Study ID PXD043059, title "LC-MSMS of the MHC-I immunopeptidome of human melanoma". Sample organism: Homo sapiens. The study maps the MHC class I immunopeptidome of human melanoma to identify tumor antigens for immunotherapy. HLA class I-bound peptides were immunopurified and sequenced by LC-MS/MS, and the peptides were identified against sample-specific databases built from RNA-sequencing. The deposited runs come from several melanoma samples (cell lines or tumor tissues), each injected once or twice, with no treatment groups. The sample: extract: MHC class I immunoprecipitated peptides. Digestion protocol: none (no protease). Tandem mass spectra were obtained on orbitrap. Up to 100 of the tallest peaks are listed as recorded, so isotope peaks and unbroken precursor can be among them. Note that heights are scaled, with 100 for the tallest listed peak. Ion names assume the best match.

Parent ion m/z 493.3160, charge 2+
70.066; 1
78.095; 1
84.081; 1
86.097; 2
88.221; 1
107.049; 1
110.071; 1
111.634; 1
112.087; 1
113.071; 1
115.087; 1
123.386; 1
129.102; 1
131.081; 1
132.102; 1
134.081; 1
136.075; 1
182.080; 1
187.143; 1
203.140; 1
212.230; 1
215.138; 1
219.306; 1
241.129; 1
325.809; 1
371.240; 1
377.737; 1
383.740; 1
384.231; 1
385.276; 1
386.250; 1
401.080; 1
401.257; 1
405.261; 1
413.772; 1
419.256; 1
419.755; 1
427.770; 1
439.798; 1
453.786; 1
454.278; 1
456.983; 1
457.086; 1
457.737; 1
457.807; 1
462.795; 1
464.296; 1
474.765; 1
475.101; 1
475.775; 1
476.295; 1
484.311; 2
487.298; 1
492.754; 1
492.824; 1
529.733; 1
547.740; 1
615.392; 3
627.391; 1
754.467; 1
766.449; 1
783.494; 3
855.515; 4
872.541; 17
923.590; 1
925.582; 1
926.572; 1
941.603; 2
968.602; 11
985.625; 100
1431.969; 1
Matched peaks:
985.625: parent
872.541: y8
855.515: y8-NH3
783.494: b7
615.392: y6
484.311: parent-H2O(2+)
86.097: immonium L/I
487.298: y5
371.240: b3
427.770: b8(2+)
754.467: y7-NH3
84.081: immonium K-NH3
386.250: y7(2+)
187.143: a2
377.737: y7-NH3(2+)
383.740: b7-NH3(2+)
215.138: b2
112.087: immonium R-NH3
132.102: y1
627.391: b6
203.140: y2
419.256: b8-NH3(2+)
Peptide: LTRKGARAL - near certain, 99%
Modifications: none
Precursor error: -1.8 ppm
Matched intensity: 84%